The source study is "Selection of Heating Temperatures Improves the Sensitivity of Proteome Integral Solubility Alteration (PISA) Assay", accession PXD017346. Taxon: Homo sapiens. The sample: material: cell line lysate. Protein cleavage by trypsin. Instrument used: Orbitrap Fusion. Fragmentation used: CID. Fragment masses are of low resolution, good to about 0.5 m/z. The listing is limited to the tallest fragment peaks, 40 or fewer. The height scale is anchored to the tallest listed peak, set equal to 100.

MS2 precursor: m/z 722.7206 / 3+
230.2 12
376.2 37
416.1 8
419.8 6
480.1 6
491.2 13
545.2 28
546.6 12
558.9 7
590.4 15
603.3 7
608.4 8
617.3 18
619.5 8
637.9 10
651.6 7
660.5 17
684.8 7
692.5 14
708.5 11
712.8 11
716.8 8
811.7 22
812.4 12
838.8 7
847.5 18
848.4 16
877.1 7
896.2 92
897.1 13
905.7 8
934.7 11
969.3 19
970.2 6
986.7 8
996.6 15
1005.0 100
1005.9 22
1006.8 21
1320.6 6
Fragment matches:
  376.2 y1+
  491.2 y2+
  590.4 y3+
  847.5 y5+
  934.7 y6+
  811.7 y12++
  416.1 b2+
  545.2 b3+
  986.7 b7+
  660.5 b10++
  838.8 b13++
  896.2 b14++
  651.6 b10-H2O++
  617.3 b9++ or y14+++
  716.8 parent-H2O+++
Potential peptides: {"(tmt)-SVEGRPMFVSPC(cam)VDK(tmt)": "99%"}
Modifications: a TMT 6/10/11-plex tag on the N-terminus, carbamidomethylation on C12 and a TMT 6/10/11-plex tag on K15 | Calculated monoisotopic mass: 2165.1379 Da | Precursor error: +1.0 ppm | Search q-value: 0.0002 | Source protein: Spliceosome associated factor 3, U4/U6 recycling protein (SART3, Q15020) | Taxon: Homo sapiens | Order taken from the database: S1-V2, G4-M7, F8-V9, P11-C12